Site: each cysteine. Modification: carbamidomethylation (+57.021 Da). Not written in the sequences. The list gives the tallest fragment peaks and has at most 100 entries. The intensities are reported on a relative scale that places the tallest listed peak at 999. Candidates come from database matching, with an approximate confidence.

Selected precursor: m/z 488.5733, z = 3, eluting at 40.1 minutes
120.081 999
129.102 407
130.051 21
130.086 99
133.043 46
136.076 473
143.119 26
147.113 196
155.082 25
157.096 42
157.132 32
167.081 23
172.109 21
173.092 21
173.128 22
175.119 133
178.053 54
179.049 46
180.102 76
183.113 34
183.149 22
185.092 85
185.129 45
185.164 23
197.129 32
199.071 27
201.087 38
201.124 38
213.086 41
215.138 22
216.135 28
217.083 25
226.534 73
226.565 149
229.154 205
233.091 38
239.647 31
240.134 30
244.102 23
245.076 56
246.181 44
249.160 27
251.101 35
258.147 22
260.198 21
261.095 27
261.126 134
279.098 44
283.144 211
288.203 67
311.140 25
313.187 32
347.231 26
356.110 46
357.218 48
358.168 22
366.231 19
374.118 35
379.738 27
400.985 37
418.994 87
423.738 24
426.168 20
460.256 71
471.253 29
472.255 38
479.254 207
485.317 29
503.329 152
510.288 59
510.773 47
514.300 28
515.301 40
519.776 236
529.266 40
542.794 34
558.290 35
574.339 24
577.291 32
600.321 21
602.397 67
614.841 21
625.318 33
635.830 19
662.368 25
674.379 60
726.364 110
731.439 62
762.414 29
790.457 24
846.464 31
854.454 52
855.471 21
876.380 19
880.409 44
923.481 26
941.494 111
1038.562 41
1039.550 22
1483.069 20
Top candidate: FYDPSKTN(+0.98)YTVK, 99%
Modifications: deamidation on N8; Matched intensity: 58%; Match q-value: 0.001; Taxon: Fervidobacterium pennivorans; Order not fixed by the main ion series: F1-Y2
Ions assigned: 147.113 (y1 +K); 246.181 (y2 +V); 347.231 (y3 +T); 510.288 (y4 +Y); 625.318 (y5 +N(+0.98)); 726.364 (y6 +T); 854.454 (y7 +K); 941.494 (y8 +S); 471.253 (y8++); 1038.562 (y9 +P); 519.776 (y9++); 577.291 (y10++ +D); 311.140 (b2 +FY); 426.168 (b3 +D); 129.102 (y1-H2O); 130.086 (y1-NH3); 229.154 (y2-NH3); 923.481 (y8-H2O); 510.773 (y9-H2O++); 283.144 (a2); 157.096 (internal PS-CO); 167.081 (internal PS-H2O); 173.128 (internal TV-CO); 183.113 (internal TV-H2O); 185.092 (internal PS); 199.071 (internal TN(+0.98)-H2O); 201.124 (internal TV); 213.086 (internal DP); 216.135 (internal SK); 217.083 (internal TN(+0.98)); 251.101 (internal YD-CO); 279.098 (internal YD); 313.187 (internal PSK); 120.081 (immonium F); 136.076 (immonium Y)

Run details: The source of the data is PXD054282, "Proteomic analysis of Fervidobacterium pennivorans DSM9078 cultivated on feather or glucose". Source organism: Fervidobacterium pennivorans DSM 9078. Sample conditions: strain: DSM 9078; genome: CP003260. Proteolysis: trypsin. The experiment used Orbitrap Exploris 480 as its mass spectrometer.